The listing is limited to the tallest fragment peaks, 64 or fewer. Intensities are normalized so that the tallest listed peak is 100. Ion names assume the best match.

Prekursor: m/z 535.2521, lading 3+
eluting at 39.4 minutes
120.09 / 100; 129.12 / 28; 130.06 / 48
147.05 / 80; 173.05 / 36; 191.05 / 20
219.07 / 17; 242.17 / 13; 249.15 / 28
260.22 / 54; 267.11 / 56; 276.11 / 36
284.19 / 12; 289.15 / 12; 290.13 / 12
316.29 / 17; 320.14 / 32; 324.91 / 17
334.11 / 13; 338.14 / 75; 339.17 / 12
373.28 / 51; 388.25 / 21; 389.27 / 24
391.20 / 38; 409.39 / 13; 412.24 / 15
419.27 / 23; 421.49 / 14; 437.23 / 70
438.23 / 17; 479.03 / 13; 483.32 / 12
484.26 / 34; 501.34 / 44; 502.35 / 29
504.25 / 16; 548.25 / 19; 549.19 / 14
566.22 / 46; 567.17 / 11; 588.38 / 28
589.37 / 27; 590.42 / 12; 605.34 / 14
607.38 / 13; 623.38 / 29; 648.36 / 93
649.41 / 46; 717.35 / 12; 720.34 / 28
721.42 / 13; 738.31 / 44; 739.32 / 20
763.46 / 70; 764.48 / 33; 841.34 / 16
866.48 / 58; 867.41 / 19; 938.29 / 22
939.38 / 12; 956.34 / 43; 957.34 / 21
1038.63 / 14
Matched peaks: 147.05 = y1, 260.22 = y2, 373.28 = y3, 501.34 = y4, 648.36 = y5, 324.91 = y5++, 763.46 = y6, 866.48 = y7, 1038.63 = y9, 267.11 = b2, 338.14 = b3, 437.23 = b4, 219.07 = b4++, 566.22 = b5, 623.38 = b6, 738.31 = b7, 841.34 = b8, 421.49 = b8++, 956.34 = b9, 129.12 = y1-H2O, 242.17 = y2-H2O, 483.32 = y4-H2O, 249.15 = b2-H2O, 320.14 = b3-H2O, 419.27 = b4-H2O, 548.25 = b5-H2O, 605.34 = b6-H2O, 412.24 = b8-H2O++, 938.29 = b9-H2O, 607.38 = b11-H2O++, 720.34 = b7-H2O or b13-H2O++, 120.09 = F immonium, 438.23 = b4 iso1, 567.17 = b5 iso1, 649.41 = y5 iso1, 739.32 = b7 iso1, 764.48 = y6 iso1, 867.41 = y7 iso1, 939.38 = b9-H2O iso1, 957.34 = b9 iso1
Assignment: EHAVEGDCDFQLLK [98%]
Elemental formula: C69H106N18O24S
Monoisotopic mass: 1602.7348 Da
Precursor mass error: -0.2 ppm
Intensity explained: 74%
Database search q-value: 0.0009

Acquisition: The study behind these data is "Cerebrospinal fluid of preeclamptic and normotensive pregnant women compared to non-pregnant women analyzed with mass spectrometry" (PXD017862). Species sampled: Homo sapiens. The proteins had been digested by trypsin. Recorded with HCD fragmentation (instrument: Orbitrap Fusion Lumos). The fragment scans are low resolution (about ±0.5 m/z).